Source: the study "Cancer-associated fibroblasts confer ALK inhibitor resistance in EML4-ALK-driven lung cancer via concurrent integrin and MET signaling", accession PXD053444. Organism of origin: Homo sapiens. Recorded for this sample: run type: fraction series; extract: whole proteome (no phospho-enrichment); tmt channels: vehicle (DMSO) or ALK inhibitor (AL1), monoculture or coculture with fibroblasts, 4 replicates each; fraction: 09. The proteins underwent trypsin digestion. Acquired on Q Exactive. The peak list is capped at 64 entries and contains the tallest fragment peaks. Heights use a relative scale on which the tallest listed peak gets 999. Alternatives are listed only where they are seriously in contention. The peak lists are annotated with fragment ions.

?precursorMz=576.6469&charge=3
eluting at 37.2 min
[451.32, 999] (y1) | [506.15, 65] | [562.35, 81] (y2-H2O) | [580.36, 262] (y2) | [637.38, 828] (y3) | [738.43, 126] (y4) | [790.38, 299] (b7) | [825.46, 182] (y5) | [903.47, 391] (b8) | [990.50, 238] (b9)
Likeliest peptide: TAENFRALSTGEK[+304.2071]
Estimated probability: 99%
Modifications: a TMTpro tag on K13
Molecular formula: C68[13C]7H123N19[15N]2O25
Precursor mass error: +0.8 ppm
Explained intensity: 98%
Bond coverage: 6 of 12
Neutral mass: 1726.919 Da